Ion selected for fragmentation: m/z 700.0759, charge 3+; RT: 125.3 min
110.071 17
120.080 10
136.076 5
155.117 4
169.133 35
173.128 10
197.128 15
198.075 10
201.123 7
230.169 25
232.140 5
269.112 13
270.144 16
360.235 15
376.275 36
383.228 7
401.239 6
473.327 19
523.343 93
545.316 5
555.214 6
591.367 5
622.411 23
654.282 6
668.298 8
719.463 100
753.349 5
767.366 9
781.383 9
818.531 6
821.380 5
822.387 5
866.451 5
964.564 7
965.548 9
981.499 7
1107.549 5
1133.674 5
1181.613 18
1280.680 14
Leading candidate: LSSLLLNSHTDVVPVFK[+229.1629]
Est. probability: 0.99
Mods: a TMT 6/10/11-plex tag on K17; Formula: C94[13C]4H161N22[15N]O27; Precursor error: +1.0 ppm; Share of listed intensity explained: 75%; Bonds covered: 9 of 16; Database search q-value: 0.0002; Order not fixed by the main ion series: L1-S2, S3-L4, L5-H9, T10-D11
Assigned peaks:
imm H 110.071
imm F 120.080
int VP-CO 169.133
a_2 173.128
int VP 197.128
b_2 201.123
cleaved tag 230.169
b_3-H2O 270.144
y_4^2 360.235
y_1 376.275
b_4-H2O 383.228
b_4 401.239
y_2 523.343
y_3 622.411
y_4 719.463
y_5 818.531
y_8 1133.674
b_11 1181.613
b_12 1280.680

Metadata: The sample was taken from Felis catus. Conditions of this sample: material: kidney cortex. Digestion was done with trypsin. The instrument was Orbitrap Fusion Lumos.